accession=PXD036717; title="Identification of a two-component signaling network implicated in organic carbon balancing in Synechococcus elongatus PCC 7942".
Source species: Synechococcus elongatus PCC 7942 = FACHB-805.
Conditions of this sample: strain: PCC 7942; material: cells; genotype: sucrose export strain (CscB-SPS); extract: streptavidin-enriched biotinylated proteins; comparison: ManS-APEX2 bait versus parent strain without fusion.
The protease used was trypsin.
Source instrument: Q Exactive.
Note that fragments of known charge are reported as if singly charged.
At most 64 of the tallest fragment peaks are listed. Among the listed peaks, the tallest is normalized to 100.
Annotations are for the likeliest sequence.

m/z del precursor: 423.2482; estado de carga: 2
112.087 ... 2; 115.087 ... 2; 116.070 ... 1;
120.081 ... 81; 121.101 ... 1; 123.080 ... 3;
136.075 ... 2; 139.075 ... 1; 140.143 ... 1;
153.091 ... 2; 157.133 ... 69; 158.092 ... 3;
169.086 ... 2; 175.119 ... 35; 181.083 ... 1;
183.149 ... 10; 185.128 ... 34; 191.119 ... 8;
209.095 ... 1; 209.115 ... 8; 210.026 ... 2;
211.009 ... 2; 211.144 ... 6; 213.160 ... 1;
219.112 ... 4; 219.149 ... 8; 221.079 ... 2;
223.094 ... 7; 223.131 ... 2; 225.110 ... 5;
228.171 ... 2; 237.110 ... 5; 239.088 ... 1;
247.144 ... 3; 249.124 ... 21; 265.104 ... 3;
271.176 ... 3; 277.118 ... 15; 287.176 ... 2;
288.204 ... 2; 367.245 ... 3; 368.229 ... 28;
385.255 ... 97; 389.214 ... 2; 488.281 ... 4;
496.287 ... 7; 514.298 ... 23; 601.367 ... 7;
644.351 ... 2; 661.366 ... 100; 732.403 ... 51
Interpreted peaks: {"y1": 175.12, "y2": 288.20, "y3": 385.26, "y4": 514.30, "y5": 661.37, "y6": 732.40, "b2": 185.13, "y1-17": 158.09, "y2-17": 271.18, "y3-18": 367.25, "y3-17": 368.23, "y4-18": 496.29, "a2": 157.13, "internal-PI-28": 183.15, "internal-AF-28": 191.12, "internal-PI": 211.14, "internal-AF": 219.11, "internal-FE-28": 249.12, "internal-FE": 277.12, "immonium R-17": 112.09, "immonium F": 120.08}
Likeliest peptide: LAFEPIR
Probability: 0.99
PTMs: none; Chemical formula: C40H64N10O10; Calculated monoisotopic mass: 844.4807 Da; Explained intensity: 88%; Residues whose order the peaks leave open: none